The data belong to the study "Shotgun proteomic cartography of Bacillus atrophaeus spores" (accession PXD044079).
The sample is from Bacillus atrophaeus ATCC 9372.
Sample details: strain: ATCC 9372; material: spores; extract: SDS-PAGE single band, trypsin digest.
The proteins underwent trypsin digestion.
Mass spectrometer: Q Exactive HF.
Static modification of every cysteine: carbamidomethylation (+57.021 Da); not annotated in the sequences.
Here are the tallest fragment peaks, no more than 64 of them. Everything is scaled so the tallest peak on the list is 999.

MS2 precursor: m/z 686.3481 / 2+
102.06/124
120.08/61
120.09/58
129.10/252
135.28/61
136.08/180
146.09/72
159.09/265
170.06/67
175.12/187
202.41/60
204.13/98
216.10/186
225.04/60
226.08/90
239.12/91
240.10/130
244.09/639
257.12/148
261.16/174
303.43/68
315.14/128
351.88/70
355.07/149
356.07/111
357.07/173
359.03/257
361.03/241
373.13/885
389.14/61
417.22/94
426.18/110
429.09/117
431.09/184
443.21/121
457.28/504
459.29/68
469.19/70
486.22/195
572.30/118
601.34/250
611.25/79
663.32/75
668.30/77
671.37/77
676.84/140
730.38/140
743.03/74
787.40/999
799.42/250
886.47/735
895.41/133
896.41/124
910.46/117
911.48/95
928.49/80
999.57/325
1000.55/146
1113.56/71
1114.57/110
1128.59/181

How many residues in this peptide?
It has 12 residues.

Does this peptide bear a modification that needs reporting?
No, there is none to report.

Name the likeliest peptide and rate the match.
NEEIVGEAIQNR
Confidence: 99%
Alternative assignments: n/a

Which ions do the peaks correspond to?
y1 at 175.12, y3 at 417.22, y5 at 601.34, y6 at 730.38, y7 at 787.40, y8 at 886.47, y9 at 999.57, y10 at 1128.59, b2 at 244.09, b3 at 373.13, b4 at 486.22, b2-H2O at 226.08, b4-NH3 at 469.19, a2 at 216.10, immonium E at 102.06
Probable co-eluting peptide: QQWQGAVDPVGGK (2+), giving y2 at 204.13, b2 at 257.12, y3 at 261.16, b3 at 443.21, y5 at 457.28, y6 at 572.30, y7 at 671.37, y9 at 799.42